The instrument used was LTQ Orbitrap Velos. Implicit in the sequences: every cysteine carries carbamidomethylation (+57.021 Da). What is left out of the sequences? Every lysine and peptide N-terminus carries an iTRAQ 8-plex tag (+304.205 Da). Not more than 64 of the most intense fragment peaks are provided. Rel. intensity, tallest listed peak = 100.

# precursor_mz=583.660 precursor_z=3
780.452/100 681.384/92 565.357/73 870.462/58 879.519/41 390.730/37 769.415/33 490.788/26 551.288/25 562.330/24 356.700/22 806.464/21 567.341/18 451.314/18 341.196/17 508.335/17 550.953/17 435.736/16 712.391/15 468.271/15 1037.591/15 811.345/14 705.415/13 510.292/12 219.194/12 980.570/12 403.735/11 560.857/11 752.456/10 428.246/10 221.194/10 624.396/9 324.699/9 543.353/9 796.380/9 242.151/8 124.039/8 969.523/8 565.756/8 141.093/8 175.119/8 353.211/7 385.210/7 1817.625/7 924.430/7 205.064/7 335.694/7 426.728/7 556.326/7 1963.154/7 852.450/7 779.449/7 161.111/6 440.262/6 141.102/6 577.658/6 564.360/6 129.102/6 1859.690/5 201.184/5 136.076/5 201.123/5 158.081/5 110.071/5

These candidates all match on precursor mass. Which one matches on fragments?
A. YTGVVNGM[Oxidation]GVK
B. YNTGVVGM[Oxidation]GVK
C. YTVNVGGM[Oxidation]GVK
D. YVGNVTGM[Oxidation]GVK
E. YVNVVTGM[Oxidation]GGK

Answer: E
Ion matches (b and y): 3 for A, 2 for B, 2 for C, 3 for D and 17 for E.

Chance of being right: 0.99
Matched peaks: 780.452 = b4, 681.384 = b3, 565.357 = y3, 870.462 = y6, 879.519 = b5, 769.415 = y5, 562.330 = parent-CH4SO^3, 356.700 = y4^2, 806.464 = y6-CH4SO, 567.341 = b2, 451.314 = y1, 508.335 = y2, 435.736 = y6^2, 712.391 = y4, 468.271 = b1, 1037.591 = b7, 705.415 = y5-CH4SO, 980.570 = b6, 403.735 = y6-CH4SO^2, 752.456 = a4, 324.699 = y4-CH4SO^2, 969.523 = y7, 353.211 = y5-CH4SO^2, 385.210 = y5^2, 205.064 = int. GM[Oxidation], 426.728 = y6-H2O^2, 852.450 = y6-H2O, 577.658 = parent-H2O^3, 136.076 = Imm-Y, 201.123 = int. VT